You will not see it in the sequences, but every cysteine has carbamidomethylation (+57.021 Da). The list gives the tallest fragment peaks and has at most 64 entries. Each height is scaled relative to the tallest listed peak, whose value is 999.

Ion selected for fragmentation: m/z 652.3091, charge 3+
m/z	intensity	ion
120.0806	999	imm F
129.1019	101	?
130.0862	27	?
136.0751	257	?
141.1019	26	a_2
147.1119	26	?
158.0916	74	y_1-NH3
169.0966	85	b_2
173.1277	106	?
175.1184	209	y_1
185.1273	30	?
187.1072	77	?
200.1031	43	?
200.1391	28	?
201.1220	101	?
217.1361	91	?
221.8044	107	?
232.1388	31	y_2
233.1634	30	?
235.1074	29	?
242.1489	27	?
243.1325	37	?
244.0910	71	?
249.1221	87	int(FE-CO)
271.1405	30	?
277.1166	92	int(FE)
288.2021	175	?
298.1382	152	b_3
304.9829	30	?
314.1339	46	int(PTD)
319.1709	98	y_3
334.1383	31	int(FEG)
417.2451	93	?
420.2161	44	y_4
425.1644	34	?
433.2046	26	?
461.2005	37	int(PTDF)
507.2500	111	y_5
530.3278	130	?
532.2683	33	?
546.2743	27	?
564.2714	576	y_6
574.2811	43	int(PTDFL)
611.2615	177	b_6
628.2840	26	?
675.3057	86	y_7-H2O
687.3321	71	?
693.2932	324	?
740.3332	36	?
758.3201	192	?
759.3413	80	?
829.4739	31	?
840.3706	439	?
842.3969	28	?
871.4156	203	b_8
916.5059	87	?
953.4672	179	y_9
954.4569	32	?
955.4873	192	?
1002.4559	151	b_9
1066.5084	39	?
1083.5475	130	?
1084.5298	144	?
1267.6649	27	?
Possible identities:
1) PAEPTDFLMLFEGSTSGR 99%
Calculated monoisotopic mass: 1953.9142 Da
Precursor error: -4.5 ppm
Explained intensity: 49%
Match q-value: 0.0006
From protein: Centrosomal protein of 131 kDa (Cep131, Q62036)
Organism: Mus musculus
Observed mass: 1953.905 Da
Stretches of unproven order: P1-A2, P4-D6, F7-L8, L10-E12

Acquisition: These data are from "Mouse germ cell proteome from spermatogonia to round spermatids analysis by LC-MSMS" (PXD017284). The sample was taken from Mus musculus. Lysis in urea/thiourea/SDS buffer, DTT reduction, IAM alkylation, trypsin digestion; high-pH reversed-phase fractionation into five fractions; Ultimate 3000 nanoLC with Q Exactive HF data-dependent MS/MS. Sample conditions: material: male germ cells; fraction: fraction 3. Proteolysis was carried out with trypsin. MS/MS on Q Exactive HF, fragmentation by HCD.